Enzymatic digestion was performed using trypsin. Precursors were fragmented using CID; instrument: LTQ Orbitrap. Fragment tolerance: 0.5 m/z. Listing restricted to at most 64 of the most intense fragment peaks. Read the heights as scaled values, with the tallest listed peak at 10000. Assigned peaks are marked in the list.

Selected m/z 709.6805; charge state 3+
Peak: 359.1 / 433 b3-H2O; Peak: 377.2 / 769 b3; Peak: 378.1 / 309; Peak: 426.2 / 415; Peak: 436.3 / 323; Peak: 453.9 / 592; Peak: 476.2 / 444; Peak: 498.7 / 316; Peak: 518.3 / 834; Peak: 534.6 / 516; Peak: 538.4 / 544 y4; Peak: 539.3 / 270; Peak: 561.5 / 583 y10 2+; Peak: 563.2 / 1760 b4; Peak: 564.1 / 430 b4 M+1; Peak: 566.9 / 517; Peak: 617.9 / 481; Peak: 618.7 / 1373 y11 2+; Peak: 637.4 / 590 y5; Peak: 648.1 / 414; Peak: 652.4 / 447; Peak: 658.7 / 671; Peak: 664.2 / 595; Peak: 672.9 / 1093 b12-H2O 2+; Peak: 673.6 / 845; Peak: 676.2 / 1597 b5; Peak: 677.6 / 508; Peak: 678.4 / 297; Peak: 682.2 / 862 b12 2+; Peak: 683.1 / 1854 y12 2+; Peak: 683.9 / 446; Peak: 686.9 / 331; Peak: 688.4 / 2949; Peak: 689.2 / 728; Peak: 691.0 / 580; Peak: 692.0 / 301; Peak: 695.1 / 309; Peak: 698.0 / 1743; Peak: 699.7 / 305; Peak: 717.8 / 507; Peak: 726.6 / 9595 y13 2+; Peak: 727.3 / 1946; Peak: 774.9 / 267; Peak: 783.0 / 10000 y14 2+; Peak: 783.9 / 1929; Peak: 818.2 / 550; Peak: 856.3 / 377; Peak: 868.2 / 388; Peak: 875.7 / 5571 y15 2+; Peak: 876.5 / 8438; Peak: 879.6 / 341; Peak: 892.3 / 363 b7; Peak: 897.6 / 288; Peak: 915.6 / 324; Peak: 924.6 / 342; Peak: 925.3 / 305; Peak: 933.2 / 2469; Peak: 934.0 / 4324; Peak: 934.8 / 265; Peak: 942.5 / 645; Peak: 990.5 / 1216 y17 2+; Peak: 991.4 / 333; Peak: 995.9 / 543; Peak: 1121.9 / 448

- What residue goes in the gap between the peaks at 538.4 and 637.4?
  The observed gap, 99.0, agrees with the residue mass of valine (V), 99.1.

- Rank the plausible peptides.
  M(+15.99)NDWLSENGLGEKVISYR, probability 99%